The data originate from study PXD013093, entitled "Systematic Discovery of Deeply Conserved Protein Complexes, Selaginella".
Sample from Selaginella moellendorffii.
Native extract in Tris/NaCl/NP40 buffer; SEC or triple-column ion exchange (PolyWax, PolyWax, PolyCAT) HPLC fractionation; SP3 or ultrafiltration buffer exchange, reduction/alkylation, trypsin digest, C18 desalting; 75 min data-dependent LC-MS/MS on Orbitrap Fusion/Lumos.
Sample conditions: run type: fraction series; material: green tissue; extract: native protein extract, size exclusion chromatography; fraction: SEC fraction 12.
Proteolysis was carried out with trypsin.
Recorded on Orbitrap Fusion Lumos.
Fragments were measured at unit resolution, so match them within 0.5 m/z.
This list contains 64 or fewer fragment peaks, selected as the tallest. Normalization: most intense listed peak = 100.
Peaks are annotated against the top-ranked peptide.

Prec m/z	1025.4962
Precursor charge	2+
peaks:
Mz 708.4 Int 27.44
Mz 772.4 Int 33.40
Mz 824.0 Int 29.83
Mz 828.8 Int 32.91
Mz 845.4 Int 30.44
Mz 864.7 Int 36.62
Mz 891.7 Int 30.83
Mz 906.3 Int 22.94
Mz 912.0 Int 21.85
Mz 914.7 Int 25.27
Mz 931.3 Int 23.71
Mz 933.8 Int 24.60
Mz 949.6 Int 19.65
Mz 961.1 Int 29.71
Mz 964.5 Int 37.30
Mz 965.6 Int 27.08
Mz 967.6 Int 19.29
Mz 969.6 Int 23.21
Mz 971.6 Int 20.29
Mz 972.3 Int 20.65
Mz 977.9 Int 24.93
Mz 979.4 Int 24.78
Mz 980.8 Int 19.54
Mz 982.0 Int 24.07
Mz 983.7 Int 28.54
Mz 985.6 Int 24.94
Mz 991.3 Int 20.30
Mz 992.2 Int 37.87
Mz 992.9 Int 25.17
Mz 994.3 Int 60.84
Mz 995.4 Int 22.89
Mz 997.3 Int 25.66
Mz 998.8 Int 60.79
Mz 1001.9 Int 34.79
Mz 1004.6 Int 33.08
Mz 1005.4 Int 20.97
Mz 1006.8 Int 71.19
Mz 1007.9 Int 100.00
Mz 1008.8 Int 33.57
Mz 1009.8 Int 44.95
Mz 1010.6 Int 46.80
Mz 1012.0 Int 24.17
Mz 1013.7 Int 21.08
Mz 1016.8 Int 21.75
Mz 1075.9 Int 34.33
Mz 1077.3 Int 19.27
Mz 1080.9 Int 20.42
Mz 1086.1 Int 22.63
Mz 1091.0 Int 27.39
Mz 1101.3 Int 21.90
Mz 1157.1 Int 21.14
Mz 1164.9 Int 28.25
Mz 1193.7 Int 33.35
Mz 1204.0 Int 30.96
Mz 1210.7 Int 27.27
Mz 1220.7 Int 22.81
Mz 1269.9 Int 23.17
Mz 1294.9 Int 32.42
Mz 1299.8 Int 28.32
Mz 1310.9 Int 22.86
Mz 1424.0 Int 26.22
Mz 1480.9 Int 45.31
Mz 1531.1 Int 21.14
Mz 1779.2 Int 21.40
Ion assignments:
| m/z | ion |
|---|---|
| 1480.9 | y13 |
| 864.7 | y8 |
| 1193.7 | y11 |
| 1294.9 | y12 |
| 708.4 | y6 |
| 1016.8 | prec-H2O²⁺ |
| 1779.2 | b17 |
Best hit: AANVTIWTDVDGVYSADPR (highly likely, 90%)
Modifications: none
Theoretical neutral mass: 2048.9803 Da
Error: -1.2 ppm
Intensity explained: 11%
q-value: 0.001
Observed mass: 2048.978 Da
Residues the ladder does not order: A1-I6, D9-D11, G12-V13, Y14-D17, P18-R19